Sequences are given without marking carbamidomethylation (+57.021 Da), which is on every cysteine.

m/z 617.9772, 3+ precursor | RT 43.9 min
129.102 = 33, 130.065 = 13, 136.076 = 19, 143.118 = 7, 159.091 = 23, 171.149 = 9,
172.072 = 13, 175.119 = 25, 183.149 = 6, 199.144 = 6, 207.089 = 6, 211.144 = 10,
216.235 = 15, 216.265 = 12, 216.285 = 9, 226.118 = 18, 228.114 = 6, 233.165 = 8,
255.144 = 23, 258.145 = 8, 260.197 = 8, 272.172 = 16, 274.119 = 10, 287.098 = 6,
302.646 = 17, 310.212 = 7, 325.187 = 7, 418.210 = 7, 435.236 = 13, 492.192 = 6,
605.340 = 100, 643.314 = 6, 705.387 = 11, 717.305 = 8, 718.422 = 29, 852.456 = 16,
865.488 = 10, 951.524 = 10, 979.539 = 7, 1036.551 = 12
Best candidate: WSMSPQVGNFIGLYPR (99%)
Formula: C86H126N22O22S | Calculated monoisotopic mass: 1850.9138 Da | Mass error: -2.2 ppm | Explained intensity: 60% | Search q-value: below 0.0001 | Species: Echinococcus multilocularis | Measured neutral mass: 1850.910 Da | Residues whose order the peaks leave open: W1-S2, M3-S4, P5-Q6, G12-L13
Marked peaks:
  175.12 y1
  272.17 y2
  435.24 y3
  605.34 y5
  718.42 y6
  865.49 y7
  979.54 y8
  1036.55 y9
  274.12 b2
  492.19 b4
  717.31 b6
  255.14 y2-NH3
  418.21 y3-NH3
  172.07 GN internal
  226.12 PQ internal
  325.19 PQV internal
  136.08 Imm-Y
  159.09 Imm-W

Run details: The sample originates from Echinococcus multilocularis. Conditions of this sample: material: metacestode vesicle tissue; method: nanoLC C18, Q Exactive, data-dependent label-free. Protease for the digest: trypsin. For these spectra the fragmentation method was HCD.